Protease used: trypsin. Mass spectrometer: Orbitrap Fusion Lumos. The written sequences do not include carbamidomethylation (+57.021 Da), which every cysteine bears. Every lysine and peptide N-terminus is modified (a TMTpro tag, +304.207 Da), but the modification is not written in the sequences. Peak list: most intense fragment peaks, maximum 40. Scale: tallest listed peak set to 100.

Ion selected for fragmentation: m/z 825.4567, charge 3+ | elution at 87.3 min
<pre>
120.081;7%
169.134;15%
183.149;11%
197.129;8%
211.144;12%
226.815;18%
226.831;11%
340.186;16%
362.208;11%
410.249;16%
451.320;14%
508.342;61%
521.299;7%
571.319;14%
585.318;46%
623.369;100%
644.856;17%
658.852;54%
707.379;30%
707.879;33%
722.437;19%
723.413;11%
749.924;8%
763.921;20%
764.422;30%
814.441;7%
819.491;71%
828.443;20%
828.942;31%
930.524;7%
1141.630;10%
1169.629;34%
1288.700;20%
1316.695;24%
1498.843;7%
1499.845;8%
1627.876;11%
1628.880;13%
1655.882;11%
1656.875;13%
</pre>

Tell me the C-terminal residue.
Residue: lysine (K).

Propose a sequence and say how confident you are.
- RFDFLGEFPLEPVN(deam)GK, 99%

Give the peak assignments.
120.081	imm(F)
169.134	int PV-28
183.149	int PL-28
197.129	int PV
211.144	int PL
340.186	int PLE
362.208	b3^2
410.249	y5^2
451.320	y1
508.342	y2
585.318	b7^2
623.369	y3
644.856	y9-17^2
658.852	b8^2
707.379	b9^2
707.879	b9^2 M+1
722.437	y4
723.413	b3
763.921	b10^2
764.422	b10^2 M+1
819.491	y5
828.443	b11^2
828.942	b11^2 M+1
930.524	y6-18
1141.630	a7
1169.629	b7
1288.700	a8
1316.695	b8
1627.876	a11
1628.880	a11 M+1
1655.882	b11
1656.875	b11 M+1

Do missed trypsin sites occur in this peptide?
1, on the C-terminal side of R1.

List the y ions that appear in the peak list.
y1, y2, y3, y4 and y5.

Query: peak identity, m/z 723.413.
The m/z 723.413 peak is b3, meaning the first 3 residues (RFD), charge 1+.

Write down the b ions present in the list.
b3, b7, b8, b9, b10 and b11.